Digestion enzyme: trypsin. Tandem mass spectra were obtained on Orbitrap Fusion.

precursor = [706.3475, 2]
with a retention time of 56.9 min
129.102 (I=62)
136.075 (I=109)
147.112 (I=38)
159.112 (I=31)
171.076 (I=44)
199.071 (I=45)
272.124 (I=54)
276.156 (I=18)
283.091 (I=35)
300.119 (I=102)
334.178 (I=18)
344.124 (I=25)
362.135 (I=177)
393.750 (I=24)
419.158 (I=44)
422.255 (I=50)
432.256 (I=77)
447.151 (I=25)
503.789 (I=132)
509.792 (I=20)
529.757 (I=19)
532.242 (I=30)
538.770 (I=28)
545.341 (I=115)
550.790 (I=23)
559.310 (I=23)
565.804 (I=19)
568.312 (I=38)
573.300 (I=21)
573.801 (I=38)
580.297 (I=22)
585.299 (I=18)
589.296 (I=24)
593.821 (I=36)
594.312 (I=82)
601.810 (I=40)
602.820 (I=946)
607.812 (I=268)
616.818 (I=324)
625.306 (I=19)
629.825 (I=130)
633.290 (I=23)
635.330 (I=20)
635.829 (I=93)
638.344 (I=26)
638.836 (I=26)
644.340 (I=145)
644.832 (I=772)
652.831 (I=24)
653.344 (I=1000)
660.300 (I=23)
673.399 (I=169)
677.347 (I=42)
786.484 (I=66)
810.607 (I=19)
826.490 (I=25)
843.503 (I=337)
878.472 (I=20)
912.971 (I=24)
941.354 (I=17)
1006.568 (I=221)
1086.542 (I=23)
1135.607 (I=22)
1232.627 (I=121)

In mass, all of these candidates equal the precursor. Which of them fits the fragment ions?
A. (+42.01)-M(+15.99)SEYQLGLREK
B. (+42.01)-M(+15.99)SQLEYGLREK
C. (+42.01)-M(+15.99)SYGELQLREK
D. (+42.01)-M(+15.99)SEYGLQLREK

Which one? D, (+42.01)-M(+15.99)SEYGLQLREK. In terms of matched b and y ions, the counts are 11 for A, 7 for B, 10 for C and 14 for D.

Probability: 99%
Peak annotations: 129.102 y1-H2O+, 136.075 imm Y, 147.112 y1+, 276.156 y2+, 334.178 internal YGL, 393.750 y6++, 422.255 y7++, 432.256 y3+, 503.789 y8++, 545.341 y4+, 559.310 y9-H2O++, 568.312 y9++, 602.820 y10-H2O++, 633.290 b10++, 673.399 y5+, 786.484 y6+, 843.503 y7+, 1006.568 y8+, 1135.607 y9+